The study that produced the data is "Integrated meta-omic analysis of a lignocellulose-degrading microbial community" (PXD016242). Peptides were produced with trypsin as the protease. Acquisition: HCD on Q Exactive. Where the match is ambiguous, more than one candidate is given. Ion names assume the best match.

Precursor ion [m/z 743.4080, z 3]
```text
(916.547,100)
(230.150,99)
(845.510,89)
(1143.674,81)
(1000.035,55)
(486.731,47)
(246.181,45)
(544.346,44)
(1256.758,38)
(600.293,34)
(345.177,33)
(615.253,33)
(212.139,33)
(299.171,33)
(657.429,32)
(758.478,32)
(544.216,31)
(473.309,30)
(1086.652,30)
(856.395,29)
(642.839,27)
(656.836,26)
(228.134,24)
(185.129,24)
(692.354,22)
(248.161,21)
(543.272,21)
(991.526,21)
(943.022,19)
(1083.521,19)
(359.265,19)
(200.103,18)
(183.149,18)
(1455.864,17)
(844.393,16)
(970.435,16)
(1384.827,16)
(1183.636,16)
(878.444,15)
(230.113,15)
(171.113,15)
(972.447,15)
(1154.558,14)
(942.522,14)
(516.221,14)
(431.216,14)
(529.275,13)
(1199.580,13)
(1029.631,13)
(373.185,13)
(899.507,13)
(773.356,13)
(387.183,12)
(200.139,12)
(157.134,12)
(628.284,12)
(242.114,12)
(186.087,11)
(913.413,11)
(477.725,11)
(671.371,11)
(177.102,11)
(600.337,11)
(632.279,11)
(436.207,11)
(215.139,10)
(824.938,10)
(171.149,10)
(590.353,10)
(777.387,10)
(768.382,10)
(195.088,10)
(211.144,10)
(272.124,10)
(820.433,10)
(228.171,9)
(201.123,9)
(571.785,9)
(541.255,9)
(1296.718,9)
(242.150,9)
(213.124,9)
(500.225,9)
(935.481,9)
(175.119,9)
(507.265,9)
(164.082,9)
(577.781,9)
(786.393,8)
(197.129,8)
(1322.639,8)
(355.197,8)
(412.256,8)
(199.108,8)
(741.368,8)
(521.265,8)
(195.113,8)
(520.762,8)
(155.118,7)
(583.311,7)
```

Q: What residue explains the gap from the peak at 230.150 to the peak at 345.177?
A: The residue matching the gap of 115.027 is aspartate (D), residue mass 115.027.

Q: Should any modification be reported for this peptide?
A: Negative.

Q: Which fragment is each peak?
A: 246.181: y2, 359.265: y3, 473.309: y4, 544.346: y5, 657.429: y6, 758.478: y7, 845.510: y8, 916.547: y9, 1029.631: y10, 1086.652: y11, 1143.674: y12, 1256.758: y13, 1384.827: y14, 1455.864: y15, 942.522: y19(2+), 1000.035: y20(2+), 230.150: b2, 345.177: b3, 773.356: b7, 387.183: b7(2+), 844.393: b8, 972.447: b9, 486.731: b9(2+), 543.272: b10(2+), 571.785: b11(2+), 1199.580: b12, 600.293: b12(2+), 656.836: b13(2+), 692.354: b14(2+), 786.393: b16(2+), 935.481: b19(2+), 228.171: y2-H2O, 991.526: y20-NH3(2+), 212.139: b2-H2O, 213.124: b2-NH3, 477.725: b9-H2O(2+), 777.387: b16-H2O(2+), 157.134: int LA-CO, 171.113: int LG, 185.129: int LA, 186.087: int AN, 195.088: int GH, 197.129: int TL-H2O, 200.103: int AQ, 200.139: int NI-CO, 215.139: int TL, 228.134: int NI, 242.150: int QL, 299.171: int QLG, 412.256: int LANI, 943.022: y19(2+)+i

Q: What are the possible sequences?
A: TKDSFGHAQLGGLASTLANIVK - 99%